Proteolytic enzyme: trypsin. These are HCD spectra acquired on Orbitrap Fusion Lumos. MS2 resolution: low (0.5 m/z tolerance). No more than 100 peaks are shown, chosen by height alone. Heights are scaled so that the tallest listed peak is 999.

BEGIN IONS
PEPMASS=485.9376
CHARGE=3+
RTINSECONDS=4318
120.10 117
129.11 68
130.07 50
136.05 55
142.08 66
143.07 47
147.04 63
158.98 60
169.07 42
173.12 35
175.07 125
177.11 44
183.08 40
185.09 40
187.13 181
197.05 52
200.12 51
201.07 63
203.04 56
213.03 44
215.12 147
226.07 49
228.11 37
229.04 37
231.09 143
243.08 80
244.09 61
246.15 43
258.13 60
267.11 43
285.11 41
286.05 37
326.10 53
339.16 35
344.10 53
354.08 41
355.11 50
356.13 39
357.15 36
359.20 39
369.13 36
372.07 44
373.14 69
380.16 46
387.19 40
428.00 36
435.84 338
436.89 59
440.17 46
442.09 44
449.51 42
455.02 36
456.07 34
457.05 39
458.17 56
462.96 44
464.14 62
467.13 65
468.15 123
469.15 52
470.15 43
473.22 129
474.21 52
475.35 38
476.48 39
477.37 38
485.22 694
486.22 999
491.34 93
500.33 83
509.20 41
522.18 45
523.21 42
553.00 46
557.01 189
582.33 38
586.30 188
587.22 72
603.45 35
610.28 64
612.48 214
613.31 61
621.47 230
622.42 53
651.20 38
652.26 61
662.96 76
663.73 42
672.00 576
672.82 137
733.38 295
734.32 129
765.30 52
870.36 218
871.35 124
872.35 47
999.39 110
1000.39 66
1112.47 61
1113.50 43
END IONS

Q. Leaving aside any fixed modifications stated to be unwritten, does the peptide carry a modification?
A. The answer is no.

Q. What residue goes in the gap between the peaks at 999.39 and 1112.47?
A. The residue mass of leucine or isoleucine (L/I) is 113.08, which matches the gap of 113.08.

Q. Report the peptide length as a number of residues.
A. 12 residues.

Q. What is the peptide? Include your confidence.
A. ITELEHFLNLAR
Probability correct: 0.99

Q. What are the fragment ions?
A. 120.10 imm. F, 175.07 y1, 187.13 a2, 197.05 b2-H2O, 215.12 b2, 228.11 y2-H2O, 246.15 y2, 326.10 b3-H2O, 344.10 b3, 359.20 y3, 435.84 y7++ or b7++, 473.22 y4, 474.21 y4 isotope, 491.34 y8-H2O++, 500.33 y8++, 557.01 y9++, 586.30 y5 or b5, 612.48 y10-H2O++, 621.47 y10++, 662.96 y11-H2O++, 672.00 y11++, 733.38 y6, 734.32 y6 isotope, 870.36 b7 or y7, 999.39 y8, 1000.39 y8 isotope, 1112.47 y9, 1113.50 y9 isotope

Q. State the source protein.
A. Uncharacterized protein (A0A913WWE5), residues 1913 to 1924.

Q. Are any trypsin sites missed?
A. No missed sites.

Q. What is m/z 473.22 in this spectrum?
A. What appears at m/z 473.22 is y4, namely the last 4 residues (NLAR), charge 1+.

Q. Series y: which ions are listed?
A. y1, y2, y3, y4, y6, y8, y9, y10 and y11.